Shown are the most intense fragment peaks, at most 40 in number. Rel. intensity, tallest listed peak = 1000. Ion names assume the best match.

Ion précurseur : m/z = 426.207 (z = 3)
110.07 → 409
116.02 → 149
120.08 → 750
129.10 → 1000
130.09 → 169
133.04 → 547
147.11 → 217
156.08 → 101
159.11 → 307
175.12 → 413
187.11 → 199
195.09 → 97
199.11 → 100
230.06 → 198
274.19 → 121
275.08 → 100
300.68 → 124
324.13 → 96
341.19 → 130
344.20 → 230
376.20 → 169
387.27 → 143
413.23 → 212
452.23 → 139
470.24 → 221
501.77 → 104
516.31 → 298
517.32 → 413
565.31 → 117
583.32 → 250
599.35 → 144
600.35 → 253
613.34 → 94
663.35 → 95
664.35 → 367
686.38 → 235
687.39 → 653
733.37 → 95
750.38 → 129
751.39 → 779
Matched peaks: 147.11 y1, 341.19 y3, 470.24 y4, 583.32 y5, 501.77 y9++, 275.08 b2, 129.10 y1-H2O, 130.09 y1-NH3, 452.23 y4-H2O, 565.31 y5-H2O, 133.04 a1, 324.13 EGH internal, 110.07 H immonium, 120.08 F immonium
Sequence: C[+57.0215]NSGFKIEGHK - 99%
Monoisotopic mass: 1275.6030 Da
Intensity explained: 41%
Source protein: Complement factor H (Cfh, P06909)
Species: Mus musculus
Precursor neutral mass: 1275.599 Da
Peptide ends: one end was not made by the enzyme

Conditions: The sample was prepared from Mus musculus. Aged female mice were fed a high-fat diet with angiotensin II infusion to model HFpEF, then treated with semaglutide, vehicle or pair feeding, and compared with chow controls. Left ventricle and plasma proteomes were measured. Experimental condition: material: blood plasma. The digest was prepared with trypsin. Frag. method: HCD.